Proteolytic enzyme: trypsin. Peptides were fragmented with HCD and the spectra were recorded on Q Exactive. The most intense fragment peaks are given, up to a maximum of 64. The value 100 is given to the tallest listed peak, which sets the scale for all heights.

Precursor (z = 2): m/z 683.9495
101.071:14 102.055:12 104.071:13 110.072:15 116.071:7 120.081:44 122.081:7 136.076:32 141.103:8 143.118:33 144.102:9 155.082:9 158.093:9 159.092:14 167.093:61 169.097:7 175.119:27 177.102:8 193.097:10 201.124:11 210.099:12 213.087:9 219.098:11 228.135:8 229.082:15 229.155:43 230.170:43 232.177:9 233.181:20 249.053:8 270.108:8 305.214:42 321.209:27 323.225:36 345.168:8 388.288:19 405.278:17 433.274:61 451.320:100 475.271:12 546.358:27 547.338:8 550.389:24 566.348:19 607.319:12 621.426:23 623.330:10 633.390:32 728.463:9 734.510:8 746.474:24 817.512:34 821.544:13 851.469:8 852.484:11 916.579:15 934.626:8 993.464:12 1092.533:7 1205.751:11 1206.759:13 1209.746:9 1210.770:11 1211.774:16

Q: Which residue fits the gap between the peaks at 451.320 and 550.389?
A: The step is 99.069; valine (V) has residue mass 99.068 and matches it.

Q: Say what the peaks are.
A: 101.071 -> imm Q | 305.214 -> tag ion | 405.278 -> a1 | 433.274 -> b1 | 451.320 -> y1 | 546.358 -> b2 | 550.389 -> y2 | 621.426 -> y3 | 633.390 -> b3 | 728.463 -> b4-H2O | 734.510 -> y4 | 746.474 -> b4 | 817.512 -> b5 | 821.544 -> y5 | 916.579 -> b6 | 934.626 -> y6

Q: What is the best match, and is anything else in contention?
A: (tmtpro)-QLSLAVK(tmtpro)
Reliability: confident, 99%

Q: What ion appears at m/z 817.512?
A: m/z 817.512 is b5: the first 5 residues (QLSLA), charge 1+.

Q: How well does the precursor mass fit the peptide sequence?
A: Theoretical m/z = 683.9493, thus error = +0.3 ppm.